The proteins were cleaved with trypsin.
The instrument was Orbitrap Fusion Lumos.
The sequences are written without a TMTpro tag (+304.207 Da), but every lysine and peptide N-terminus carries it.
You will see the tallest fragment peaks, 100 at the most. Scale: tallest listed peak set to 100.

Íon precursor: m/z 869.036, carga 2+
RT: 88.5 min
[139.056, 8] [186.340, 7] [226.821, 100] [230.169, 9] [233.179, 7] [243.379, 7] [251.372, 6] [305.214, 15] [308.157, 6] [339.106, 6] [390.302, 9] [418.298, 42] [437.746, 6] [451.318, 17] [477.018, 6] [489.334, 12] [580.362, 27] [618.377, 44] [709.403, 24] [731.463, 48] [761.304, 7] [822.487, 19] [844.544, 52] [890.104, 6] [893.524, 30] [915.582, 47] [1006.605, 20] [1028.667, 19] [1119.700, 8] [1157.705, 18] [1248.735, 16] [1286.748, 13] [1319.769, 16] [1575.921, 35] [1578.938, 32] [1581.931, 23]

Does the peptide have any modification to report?
No, there is none to report.

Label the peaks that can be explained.
451.318 = y1 +K, 580.362 = y2 +E, 709.403 = y3 +E, 822.487 = y4 +L, 893.524 = y5 +A, 1006.605 = y6 +L, 1119.700 = y7 +L, 1248.735 = y8 +E, 1319.769 = y9 +A, 418.298 = b1 +L, 489.334 = b2 +A, 618.377 = b3 +E, 731.463 = b4 +L, 844.544 = b5 +L, 915.582 = b6 +A, 1028.667 = b7 +L, 1157.705 = b8 +E, 1286.748 = b9 +E, 390.302 = a1, 305.214 = tag ion

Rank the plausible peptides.
LAELLALEEK
How sure: 99%
Lower-ranked matches: n/a

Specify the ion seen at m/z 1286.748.
What appears at m/z 1286.748 is b9, namely the first 9 residues (LAELLALEE), charge 1+.